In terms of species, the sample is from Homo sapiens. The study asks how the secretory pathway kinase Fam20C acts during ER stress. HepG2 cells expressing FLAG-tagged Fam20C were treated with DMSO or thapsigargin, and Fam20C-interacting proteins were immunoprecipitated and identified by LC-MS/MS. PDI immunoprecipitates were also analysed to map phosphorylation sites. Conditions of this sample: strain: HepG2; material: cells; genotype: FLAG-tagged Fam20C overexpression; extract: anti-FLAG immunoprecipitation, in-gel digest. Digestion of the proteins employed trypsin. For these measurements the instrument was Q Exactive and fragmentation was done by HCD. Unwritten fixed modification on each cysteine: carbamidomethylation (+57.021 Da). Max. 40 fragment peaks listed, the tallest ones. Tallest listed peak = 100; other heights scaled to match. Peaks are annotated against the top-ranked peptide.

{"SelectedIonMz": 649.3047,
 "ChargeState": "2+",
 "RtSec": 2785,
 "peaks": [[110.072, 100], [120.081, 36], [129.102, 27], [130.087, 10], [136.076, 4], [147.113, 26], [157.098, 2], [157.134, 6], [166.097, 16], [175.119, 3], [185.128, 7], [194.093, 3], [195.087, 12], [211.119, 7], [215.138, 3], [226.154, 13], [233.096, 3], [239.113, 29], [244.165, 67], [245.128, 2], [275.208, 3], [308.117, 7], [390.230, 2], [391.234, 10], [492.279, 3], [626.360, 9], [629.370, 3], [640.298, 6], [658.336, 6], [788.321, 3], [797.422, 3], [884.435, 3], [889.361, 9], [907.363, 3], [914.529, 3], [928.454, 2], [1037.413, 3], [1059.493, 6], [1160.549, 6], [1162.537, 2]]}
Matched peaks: H immonium at 110.07; F immonium at 120.08; y1-H2O at 129.10; y1-NH3 at 130.09; y1 at 147.11; a2 at 211.12; y2-H2O at 226.15; internal TM at 233.10; b2 at 239.11; y2 at 244.17; internal FP at 245.13; y3 at 391.23; y4 at 492.28; precursor-H2O++ at 640.30; b7-H2O at 788.32; y7 at 797.42; b8-H2O at 889.36; b8 at 907.36; y8 at 928.45; y9 at 1059.49; y10 at 1160.55
Putative peptide: HTMMFSATFPK - 0.99
Modifications: none; Chemical formula: C59H88N14O15S2; Error: -3.6 ppm; Intensity explained: 80%; Bond coverage: 8 of 10; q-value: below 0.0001; Order not fixed by the main ion series: F5-A7